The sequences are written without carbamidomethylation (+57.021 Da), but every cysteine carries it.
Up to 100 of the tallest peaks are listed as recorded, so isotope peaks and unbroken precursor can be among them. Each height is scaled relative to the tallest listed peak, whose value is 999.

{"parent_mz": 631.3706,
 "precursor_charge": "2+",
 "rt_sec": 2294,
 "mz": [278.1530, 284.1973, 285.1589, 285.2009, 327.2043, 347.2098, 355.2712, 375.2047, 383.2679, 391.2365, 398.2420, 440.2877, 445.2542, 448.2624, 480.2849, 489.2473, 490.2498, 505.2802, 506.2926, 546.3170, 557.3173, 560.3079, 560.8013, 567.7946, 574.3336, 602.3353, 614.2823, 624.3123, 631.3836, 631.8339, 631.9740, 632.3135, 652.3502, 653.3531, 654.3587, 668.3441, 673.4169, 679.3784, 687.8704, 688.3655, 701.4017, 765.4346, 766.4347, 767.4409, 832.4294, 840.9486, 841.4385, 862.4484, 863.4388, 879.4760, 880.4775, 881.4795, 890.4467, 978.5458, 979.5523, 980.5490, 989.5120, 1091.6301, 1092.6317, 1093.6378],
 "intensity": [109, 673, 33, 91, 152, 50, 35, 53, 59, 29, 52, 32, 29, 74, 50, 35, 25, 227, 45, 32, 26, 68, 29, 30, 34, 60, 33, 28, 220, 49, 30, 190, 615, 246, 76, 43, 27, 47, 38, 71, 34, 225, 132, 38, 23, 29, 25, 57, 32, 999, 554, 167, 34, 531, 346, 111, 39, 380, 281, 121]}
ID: AVLVNIFGGIMK (99%)
Mods: none
Precursor error: +0.2 ppm
Bonds covered: 9 of 11
Identified fragments:
y8 879.4760
b3 284.1973
y6 652.3502
y8 isotope 880.4775
y9 978.5458
y10 1091.6301
y9 isotope 979.5523
y10 isotope 1092.6317
y6 isotope 653.3531
y5 505.2802
y7 765.4346
y8 2nd isotope 881.4795
int. LVN 327.2043
y7 isotope 766.4347
y10 2nd isotope 1093.6378
y9 2nd isotope 980.5490
y2 278.1530
b3 isotope 285.2009
y6 2nd isotope 654.3587
y4 448.2624
b4 383.2679
y8-NH3 862.4484
int. NIF 375.2047
b5-NH3 480.2849
y7 2nd isotope 767.4409
a4 355.2712
int. LVNI 440.2877
y10^2+ 546.3170
y3 391.2365

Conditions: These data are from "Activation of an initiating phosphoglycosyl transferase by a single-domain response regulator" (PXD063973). Sample species: Myxococcus xanthus DK 1622. Experimental condition: strain: DK1622 background; material: cells. Enzyme: trypsin. The mass spectrometer used was Orbitrap Exploris 480, with HCD as the fragmentation method.